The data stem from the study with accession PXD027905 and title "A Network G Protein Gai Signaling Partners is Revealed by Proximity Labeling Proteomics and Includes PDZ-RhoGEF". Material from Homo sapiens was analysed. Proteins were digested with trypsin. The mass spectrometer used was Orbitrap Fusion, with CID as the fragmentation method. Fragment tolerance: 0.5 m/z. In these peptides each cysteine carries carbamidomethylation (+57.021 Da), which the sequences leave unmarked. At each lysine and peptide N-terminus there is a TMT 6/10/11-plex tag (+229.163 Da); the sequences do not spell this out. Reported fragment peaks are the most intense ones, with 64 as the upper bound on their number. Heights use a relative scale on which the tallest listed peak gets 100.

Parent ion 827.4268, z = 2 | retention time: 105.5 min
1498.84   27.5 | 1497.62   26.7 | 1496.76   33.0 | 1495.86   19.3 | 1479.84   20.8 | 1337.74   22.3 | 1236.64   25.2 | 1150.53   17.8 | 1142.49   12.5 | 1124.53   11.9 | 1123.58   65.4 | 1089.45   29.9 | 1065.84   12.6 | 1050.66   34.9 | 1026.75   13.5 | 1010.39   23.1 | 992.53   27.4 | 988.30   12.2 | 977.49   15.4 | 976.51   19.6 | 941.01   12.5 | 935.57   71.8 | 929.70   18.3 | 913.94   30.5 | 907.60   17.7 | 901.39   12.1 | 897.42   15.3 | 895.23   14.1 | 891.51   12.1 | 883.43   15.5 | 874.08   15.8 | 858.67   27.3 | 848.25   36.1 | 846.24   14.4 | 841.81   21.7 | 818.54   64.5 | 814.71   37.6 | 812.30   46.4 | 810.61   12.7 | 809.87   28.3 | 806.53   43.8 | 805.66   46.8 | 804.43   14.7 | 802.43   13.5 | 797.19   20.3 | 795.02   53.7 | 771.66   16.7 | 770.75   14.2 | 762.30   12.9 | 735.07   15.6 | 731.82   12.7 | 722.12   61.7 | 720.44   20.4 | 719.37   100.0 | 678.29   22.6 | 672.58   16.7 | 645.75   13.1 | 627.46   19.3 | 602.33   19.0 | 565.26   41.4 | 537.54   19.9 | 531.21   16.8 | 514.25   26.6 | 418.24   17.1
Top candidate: STFLQEGMPTSAR
How sure: secure
Mass error: -0.3 ppm; Share of listed intensity explained: 40%; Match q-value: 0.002; Measured neutral mass: 1652.839 Da; Peptide ends: one end was not made by the enzyme
What each peak is:
* 531.21 = y5
* 719.37 = y7 +GM
* 848.25 = y8 +E
* 976.51 = y9 +Q
* 1089.45 = y10 +L
* 1236.64 = y11 +F
* 1337.74 = y12 +T
* 418.24 = b2 +ST
* 565.26 = b3 +F
* 678.29 = b4 +L
* 935.57 = b6 +QE
* 992.53 = b7 +G
* 1123.58 = b8 +M
* 1479.84 = b12
* 514.25 = y5-NH3
* 818.54 = p-H2O^2
* 720.44 = y7 iso1
* 977.49 = y9 iso1
* 1124.53 = b8 iso1